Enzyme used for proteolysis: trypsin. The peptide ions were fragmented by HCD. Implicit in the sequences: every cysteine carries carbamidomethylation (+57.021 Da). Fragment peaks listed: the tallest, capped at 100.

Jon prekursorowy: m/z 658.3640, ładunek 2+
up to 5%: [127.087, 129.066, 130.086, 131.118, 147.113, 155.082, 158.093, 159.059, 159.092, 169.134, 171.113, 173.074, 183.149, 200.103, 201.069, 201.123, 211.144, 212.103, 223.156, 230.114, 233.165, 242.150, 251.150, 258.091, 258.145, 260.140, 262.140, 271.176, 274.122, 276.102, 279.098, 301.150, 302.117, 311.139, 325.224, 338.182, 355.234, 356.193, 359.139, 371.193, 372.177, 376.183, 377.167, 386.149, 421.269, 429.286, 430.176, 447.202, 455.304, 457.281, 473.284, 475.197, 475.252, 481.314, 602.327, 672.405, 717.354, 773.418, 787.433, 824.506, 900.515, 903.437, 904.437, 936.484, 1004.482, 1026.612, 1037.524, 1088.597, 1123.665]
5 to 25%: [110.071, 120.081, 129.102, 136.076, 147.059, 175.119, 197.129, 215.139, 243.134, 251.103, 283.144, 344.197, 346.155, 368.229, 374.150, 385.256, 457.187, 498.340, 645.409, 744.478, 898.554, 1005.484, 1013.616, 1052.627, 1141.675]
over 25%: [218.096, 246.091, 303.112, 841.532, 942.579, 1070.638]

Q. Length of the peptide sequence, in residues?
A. Residues: 12.

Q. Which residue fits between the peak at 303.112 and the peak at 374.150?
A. It works out to 71.038, which fits alanine (A) (residue mass 71.037).

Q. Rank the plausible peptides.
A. [+43.0058]-MAGATPVFIPLR [0.99]

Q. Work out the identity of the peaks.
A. 120.081 immonium F, 129.066 int AG, 147.059 a1, 158.093 y1-NH3, 169.134 int PV-CO, 175.119 y1, 183.149 int IP-CO, 197.129 int PV, 200.103 int AGA, 211.144 int IP, 212.103 int GAT-H2O, 218.096 a2, 230.114 int GAT, 246.091 b2, 271.176 y2-NH3, 301.150 int AGAT, 303.112 b3, 344.197 int PVF, 346.155 a4, 368.229 y3-NH3, 374.150 b4, 385.256 y3, 421.269 y7++, 447.202 a5, 457.187 b5-H2O, 457.281 int PVFI, 475.197 b5, 481.314 y4-NH3, 498.340 y4, 645.409 y5, 744.478 y6, 824.506 y7-NH3, 841.532 y7, 942.579 y8, 1013.616 y9, 1052.627 y10-H2O, 1070.638 y10, 1123.665 y11-H2O, 1141.675 y11

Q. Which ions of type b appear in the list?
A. b2, b3, b4 and b5.

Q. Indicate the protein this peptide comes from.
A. Kynurenine--oxoglutarate transaminase 3 (KYAT3, Q6YP21), residues 168 to 179.